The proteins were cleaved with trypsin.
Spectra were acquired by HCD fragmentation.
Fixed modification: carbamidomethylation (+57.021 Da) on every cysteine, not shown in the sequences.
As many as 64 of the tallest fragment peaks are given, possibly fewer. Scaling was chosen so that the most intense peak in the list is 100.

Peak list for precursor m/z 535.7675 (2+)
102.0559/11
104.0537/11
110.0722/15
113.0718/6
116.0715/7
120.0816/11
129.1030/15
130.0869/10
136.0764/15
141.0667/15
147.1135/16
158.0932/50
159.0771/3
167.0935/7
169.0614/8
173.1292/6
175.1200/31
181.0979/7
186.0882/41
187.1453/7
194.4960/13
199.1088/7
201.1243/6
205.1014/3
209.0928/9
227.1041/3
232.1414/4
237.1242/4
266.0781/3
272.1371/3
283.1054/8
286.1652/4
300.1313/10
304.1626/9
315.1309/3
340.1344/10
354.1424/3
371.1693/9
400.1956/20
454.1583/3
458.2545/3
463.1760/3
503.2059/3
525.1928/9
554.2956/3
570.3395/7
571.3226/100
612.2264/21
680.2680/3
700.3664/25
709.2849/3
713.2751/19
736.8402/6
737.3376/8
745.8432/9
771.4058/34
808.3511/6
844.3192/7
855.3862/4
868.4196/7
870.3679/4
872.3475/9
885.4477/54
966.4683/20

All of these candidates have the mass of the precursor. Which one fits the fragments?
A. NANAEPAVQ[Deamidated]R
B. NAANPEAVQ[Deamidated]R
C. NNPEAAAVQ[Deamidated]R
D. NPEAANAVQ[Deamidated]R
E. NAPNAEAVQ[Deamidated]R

A, peptide NANAEPAVQ[Deamidated]R. Tally of matched b and y ions: 10 for A, 6 for B, 2 for C, 2 for D and 4 for E.

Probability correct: 99%
Peaks accounted for: 175.1200 = y1; 304.1626 = y2; 571.3226 = y5; 286.1652 = y5++; 700.3664 = y6; 771.4058 = y7; 885.4477 = y8; 186.0882 = b2; 300.1313 = b3; 371.1693 = b4; 554.2956 = y5-NH3; 868.4196 = y8-NH3; 169.0614 = b2-NH3; 283.1054 = b3-NH3; 354.1424 = b4-NH3; 158.0932 = a2; 272.1371 = a3; 199.1088 = internal-EP-CO; 209.0928 = internal-EP-H2O; 227.1041 = internal-EP; 315.1309 = internal-NAE; 102.0559 = E immonium